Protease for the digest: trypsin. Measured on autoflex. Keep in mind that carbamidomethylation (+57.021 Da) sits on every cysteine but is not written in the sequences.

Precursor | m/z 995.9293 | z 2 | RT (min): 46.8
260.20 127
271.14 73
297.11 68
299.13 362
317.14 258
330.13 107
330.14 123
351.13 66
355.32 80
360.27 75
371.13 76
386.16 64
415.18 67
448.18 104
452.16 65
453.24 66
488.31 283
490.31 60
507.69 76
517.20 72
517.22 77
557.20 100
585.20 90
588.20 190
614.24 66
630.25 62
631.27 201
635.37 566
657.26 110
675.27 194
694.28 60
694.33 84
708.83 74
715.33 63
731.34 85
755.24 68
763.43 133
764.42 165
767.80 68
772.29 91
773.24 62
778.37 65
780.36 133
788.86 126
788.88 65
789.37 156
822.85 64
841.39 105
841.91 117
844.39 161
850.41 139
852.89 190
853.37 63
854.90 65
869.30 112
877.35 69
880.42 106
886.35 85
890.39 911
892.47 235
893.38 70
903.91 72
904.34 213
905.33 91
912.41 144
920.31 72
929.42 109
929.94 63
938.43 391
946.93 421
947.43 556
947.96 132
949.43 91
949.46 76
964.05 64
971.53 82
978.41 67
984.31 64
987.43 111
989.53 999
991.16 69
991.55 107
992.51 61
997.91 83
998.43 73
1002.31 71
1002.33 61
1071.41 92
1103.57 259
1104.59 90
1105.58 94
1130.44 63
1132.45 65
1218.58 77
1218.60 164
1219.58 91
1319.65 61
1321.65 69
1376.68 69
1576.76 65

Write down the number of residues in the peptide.
Peptide length = 17 residues.

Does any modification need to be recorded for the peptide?
The answer is yes: phosphorylation on S5.

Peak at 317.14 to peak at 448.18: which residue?
With a residue mass of 131.04, methionine (M) matches the gap of 131.04.

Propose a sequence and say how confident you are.
STQMS(ph)GTDNPEQFEVLK
Match probability: 0.99

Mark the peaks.
- y2, 260.20
- y4, 488.31
- y5, 635.37
- y6, 763.43
- y7, 892.47
- y8, 989.53
- y9, 1103.57
- y10, 1218.60
- y11, 1319.65
- y12, 1376.68
- b3, 317.14
- b4, 448.18
- b7, 773.24
- b9, 1002.33
- y8-H2O, 971.53
- y14-H3PO4++, 788.86
- y15-H3PO4++, 852.89
- y15-NH3++, 893.38
- b3-H2O, 299.13
- b5-H3PO4, 517.20
- b7-H3PO4, 675.27
- b7-H2O, 755.24
- b9-H3PO4, 904.34
- b9-H2O, 984.31
- b11-H3PO4, 1130.44
- precursor-H3PO4++, 946.93
- precursor-NH3++, 987.43
- internal PEQFE, 631.27
- y14-H3PO4++ isotope, 789.37
- precursor-H3PO4++ isotope, 947.43